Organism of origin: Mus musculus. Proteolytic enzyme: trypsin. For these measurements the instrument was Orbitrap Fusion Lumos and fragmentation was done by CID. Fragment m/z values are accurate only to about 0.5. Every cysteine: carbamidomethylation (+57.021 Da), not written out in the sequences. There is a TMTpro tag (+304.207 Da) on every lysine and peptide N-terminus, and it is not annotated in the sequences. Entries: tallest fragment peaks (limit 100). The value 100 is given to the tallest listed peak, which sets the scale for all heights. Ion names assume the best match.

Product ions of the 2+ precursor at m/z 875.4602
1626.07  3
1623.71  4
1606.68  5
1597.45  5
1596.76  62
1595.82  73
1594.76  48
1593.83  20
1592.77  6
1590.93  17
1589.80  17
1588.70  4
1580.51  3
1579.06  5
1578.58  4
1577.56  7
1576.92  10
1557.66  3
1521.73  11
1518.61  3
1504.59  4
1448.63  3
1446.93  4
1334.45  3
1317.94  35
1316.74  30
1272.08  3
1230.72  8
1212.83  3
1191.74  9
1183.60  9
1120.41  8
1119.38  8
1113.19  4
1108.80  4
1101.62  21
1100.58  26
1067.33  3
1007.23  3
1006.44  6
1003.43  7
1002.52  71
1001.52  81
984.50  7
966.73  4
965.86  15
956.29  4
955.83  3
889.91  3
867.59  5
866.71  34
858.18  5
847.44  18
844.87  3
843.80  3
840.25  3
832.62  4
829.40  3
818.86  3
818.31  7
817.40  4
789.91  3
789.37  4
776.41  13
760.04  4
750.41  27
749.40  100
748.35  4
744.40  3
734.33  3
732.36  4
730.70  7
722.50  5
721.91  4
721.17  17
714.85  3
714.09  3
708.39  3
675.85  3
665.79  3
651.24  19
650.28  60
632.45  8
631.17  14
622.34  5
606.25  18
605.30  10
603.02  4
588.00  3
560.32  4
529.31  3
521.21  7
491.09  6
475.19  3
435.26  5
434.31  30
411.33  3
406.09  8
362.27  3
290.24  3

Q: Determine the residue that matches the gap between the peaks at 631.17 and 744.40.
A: The step is 113.23; leucine or isoleucine (L/I) has residue mass 113.08 and matches it.

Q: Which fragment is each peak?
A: b4 at 749.40; y9 at 1001.52; b3 at 650.28; precursor-H2O++ at 866.71; b1 at 434.31; y12 at 1316.74; b4 isotope at 750.41; y10 at 1100.58; y10 isotope at 1101.62; b3 isotope at 651.24; y11-H2O++ at 606.25; y6 at 631.17; b3-H2O at 632.45; y9-NH3 at 984.50; b2 at 521.21; b6 at 1006.44; a3 at 622.34; b1 isotope at 435.26; y5 at 560.32; y7 at 744.40

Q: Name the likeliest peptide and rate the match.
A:
#1 ESEVPCIASGQLR: 0.99

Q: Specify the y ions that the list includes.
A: y5, y6, y7, y9, y10 and y12.

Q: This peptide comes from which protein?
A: Scavenger receptor cysteine-rich type 1 protein M130 (Cd163, Q2VLH6), residues 708 to 720.